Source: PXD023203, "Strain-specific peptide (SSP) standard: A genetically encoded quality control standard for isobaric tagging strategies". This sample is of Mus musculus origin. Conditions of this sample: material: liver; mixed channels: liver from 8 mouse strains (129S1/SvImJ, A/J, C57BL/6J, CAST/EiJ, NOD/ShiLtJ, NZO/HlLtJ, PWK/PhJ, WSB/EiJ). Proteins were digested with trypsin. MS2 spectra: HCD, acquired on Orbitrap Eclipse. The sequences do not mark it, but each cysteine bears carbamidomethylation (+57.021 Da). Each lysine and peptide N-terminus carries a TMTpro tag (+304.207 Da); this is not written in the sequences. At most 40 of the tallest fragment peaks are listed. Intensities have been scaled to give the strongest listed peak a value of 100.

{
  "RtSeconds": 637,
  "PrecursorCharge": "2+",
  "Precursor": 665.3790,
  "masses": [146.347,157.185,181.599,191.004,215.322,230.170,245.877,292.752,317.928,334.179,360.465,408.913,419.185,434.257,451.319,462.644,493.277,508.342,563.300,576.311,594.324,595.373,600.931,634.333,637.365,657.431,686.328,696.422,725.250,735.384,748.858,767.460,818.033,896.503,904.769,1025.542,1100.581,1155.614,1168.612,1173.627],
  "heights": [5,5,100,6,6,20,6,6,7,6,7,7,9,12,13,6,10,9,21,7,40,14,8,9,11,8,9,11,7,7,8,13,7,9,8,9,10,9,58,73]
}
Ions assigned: 451.319: y1 +K; 508.342: y2 +G; 595.373: y3 +S; 696.422: y4 +T; 767.460: y5 +A; 896.503: y6 +E; 434.257: b1 +E; 563.300: b2 +E; 634.333: b3 +A; 735.384: b4 +T
Peptide call: EEATSGK
Match confidence: confident
PTMs: only the fixed ones
Share of listed intensity explained: 20%
Order not fixed by the main ion series: none